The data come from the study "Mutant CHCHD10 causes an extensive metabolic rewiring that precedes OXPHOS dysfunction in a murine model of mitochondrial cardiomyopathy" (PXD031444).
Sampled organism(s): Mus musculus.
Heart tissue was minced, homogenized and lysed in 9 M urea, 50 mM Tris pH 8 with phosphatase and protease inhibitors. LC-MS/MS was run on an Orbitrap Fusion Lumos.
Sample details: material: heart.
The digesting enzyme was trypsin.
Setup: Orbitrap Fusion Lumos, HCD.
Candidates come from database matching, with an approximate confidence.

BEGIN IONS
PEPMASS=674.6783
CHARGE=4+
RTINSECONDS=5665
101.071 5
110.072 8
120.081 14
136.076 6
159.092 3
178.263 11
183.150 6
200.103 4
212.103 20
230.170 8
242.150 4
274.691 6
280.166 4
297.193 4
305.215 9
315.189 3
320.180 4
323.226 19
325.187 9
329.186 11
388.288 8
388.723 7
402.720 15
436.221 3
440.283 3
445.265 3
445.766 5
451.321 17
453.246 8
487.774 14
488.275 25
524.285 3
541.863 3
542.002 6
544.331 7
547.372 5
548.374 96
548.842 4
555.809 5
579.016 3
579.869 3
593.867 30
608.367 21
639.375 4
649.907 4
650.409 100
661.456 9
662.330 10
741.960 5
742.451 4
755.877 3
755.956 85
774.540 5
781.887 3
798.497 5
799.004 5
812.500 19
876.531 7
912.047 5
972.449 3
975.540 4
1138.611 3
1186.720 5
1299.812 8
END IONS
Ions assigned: 451.321 y1; 548.374 y2; 274.691 y2++; 661.456 y3; 774.540 y4; 544.331 b8++; 1186.720 b9; 593.867 b9++; 1299.812 b10; 650.409 b10++; 755.956 b12++; 812.500 b13++; 876.531 b14++; 912.047 b15++; 200.103 internal-AQ; 212.103 internal-PN; 242.150 internal-IQ; 325.187 internal-LPN; 453.246 internal-PNIQ; 524.285 internal-PNIQA; 101.071 Imm-Q; 305.215 whole tag
Peptide matches:
* (tmtpro)-RVTIAQGGVLPNIQAVLLPK(tmtpro), 99%
Chemical formula: C111[13C]14H217N29[15N]4O31 | Bonds covered: 11 of 19 | Neutral mass: 2694.684 Da | Stretches of unproven order: R1-G8, P11-N12